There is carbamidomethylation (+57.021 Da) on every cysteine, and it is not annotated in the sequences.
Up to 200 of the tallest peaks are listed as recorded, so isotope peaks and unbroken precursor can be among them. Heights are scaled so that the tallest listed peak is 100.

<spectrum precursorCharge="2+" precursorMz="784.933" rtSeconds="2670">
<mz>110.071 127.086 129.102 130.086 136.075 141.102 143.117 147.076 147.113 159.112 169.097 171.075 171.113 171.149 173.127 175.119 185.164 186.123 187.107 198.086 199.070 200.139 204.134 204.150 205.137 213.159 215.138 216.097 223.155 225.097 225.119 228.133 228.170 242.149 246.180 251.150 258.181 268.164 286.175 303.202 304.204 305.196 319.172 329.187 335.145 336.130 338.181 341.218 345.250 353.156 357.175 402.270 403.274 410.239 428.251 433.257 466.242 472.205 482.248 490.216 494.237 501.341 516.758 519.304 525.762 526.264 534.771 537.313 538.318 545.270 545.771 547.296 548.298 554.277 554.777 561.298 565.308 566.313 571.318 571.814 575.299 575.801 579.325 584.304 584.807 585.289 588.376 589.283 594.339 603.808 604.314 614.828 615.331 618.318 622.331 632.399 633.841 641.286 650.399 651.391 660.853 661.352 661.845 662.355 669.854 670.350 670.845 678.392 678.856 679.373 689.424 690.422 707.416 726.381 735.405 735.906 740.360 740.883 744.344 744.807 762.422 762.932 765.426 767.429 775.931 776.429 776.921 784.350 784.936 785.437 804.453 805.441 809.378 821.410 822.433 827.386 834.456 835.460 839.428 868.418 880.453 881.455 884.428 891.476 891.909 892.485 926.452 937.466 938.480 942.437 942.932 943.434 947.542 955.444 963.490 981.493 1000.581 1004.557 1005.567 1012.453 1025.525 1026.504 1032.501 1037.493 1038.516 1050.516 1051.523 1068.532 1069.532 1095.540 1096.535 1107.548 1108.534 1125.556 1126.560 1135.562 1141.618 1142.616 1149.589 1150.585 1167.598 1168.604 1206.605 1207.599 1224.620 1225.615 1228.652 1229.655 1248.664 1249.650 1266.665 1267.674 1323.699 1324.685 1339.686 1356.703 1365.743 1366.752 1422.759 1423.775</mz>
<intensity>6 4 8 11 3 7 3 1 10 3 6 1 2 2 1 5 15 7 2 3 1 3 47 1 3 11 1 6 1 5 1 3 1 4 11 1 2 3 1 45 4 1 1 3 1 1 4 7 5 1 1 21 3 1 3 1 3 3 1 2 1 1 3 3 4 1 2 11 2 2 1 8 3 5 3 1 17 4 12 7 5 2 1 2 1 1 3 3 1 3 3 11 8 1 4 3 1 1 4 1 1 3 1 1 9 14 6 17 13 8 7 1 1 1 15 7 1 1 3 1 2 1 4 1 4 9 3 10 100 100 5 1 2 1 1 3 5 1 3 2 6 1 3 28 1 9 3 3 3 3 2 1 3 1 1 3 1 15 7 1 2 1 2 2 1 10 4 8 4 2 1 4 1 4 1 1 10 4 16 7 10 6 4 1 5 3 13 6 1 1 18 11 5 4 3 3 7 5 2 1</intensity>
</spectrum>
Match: unidentified

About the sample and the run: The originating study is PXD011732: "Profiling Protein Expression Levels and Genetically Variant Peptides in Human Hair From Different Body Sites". This sample is of Homo sapiens origin. Proteins were digested with trypsin. Recorded with HCD fragmentation (instrument: Q Exactive).